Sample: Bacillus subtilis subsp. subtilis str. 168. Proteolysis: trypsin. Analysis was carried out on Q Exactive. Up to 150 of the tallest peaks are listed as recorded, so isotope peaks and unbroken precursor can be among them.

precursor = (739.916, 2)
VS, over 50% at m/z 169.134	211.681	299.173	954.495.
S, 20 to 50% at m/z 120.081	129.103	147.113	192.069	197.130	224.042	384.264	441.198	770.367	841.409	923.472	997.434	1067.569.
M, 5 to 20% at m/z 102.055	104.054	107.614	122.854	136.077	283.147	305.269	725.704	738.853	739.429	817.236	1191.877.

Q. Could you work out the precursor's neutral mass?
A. Computed: 1477.817 Da. Method: (m/z − 1.00728) × 2.

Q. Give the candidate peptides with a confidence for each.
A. LANLLIAPYFTDK
Probability correct: 99%

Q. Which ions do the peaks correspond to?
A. 147.113 -> y(1), 770.367 -> y(6), 841.409 -> y(7), 954.495 -> y(8), 1067.569 -> y(9), 299.173 -> b(3), 129.103 -> y(1)-18, 120.081 -> imm. F, 136.077 -> imm. Y

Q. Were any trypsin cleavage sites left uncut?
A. There are none.

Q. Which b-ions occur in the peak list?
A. b3.

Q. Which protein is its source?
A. 6-phosphogluconate dehydrogenase, NAD(+)-dependent, decarboxylating (gntZ, P12013), residues 384 to 396.